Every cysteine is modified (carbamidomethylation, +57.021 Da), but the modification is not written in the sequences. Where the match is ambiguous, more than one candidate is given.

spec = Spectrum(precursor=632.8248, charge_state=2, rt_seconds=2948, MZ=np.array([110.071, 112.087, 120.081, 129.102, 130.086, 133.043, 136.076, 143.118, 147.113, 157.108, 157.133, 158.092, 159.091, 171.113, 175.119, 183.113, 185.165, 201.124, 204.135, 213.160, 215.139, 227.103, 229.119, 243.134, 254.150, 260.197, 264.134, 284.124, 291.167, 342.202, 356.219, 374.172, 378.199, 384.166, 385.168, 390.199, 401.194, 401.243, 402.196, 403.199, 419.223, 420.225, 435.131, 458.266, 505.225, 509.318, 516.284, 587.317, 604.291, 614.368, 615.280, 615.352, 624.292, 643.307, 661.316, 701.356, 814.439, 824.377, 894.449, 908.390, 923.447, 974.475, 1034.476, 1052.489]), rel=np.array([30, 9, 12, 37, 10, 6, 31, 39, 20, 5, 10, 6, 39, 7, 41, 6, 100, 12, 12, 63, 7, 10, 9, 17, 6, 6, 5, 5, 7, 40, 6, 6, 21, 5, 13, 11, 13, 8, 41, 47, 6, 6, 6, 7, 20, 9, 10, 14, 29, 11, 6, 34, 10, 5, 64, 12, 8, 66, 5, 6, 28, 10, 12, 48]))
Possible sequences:
1) VIEVYGPESSGK [firm]
Modifications: none | Precursor error: +0.3 ppm | Matched intensity: 55% | Source protein: Protein RecA (recA, A0A857DHV0) | Residues: 62-73 | Protein's organism: Dehalobacter restrictus
Peak identities: 185.17 a2; 824.38 y8; 661.32 y7; 213.16 b2; 1052.49 y10; 342.20 b3; 129.10 y1-H2O; 136.08 imm Y; 604.29 y6; 923.45 y9; 378.20 y4; 147.11 y1; 243.13 int. IE; 204.14 y2; 201.12 int. EV-CO; 1034.48 y10-H2O; 974.48 b9; 130.09 y1-NH3; 227.10 int. PE; 229.12 int. EV; 291.17 y3; 215.14 int. IE-CO; 643.31 y7-H2O; 284.12 int. GPE

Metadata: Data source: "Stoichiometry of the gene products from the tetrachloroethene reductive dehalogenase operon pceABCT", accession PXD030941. Sample source (organism): Dehalobacter restrictus. Proteolysis: trypsin. The spectra come from Orbitrap Exploris 480, and fragmentation was by HCD.